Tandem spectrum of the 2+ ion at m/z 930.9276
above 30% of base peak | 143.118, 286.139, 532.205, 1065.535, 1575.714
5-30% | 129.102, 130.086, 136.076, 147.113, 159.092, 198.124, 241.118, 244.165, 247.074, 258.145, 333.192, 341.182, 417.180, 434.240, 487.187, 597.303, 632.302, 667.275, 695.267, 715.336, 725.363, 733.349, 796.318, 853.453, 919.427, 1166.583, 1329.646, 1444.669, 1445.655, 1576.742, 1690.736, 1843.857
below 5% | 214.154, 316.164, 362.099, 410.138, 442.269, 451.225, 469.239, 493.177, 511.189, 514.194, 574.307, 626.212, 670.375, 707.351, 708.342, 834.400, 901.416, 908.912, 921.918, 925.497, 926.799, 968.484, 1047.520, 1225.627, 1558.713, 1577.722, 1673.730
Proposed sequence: (cam)-IDMDYTPDKQYTWK 90%
PTMs: carbamidomethylation on the N-terminus; Error: +0.3 ppm; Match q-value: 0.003; Protein's organism: Nematostella vectensis; Neutral mass: 1859.841 Da
Labelled peaks: a(1) (143.118), b(2) (286.139), y(8) (1065.535), b(4) (532.205), y(12) (1575.714), y(9) (1166.583), y(6) (853.453), y(10) (1329.646), y(13) (1690.736), int PDKQYT (733.349), a(2) (258.145), y(2) (333.192), b(3) (417.180), W immonium (159.092), y(1)-H2O (129.102), y(3) (434.240), int PDK (341.182), y(11) (1444.669), y(1) (147.113), y(4) (597.303), int PDKQY (632.302), b(5) (695.267), y(5) (725.363), Y immonium (136.076), b(6) (796.318), a(5) (667.275), int DM (247.074), y(1)-NH3 (130.086), int PDKQ (469.239), b(4)-H2O (514.194), int MDY (410.138), y(2)-NH3 (316.164), y(7) (968.484), p-H2O(2+) (921.918), y(5)-H2O (707.351), int DMD (362.099), int MDYT (511.189), y(8)-H2O (1047.520)

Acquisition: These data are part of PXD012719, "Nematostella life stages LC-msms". Taxonomy: Nematostella vectensis. The proteins underwent trypsin digestion. Source instrument: Q Exactive. The software merged each recognised isotope cluster into one peak at charge 1.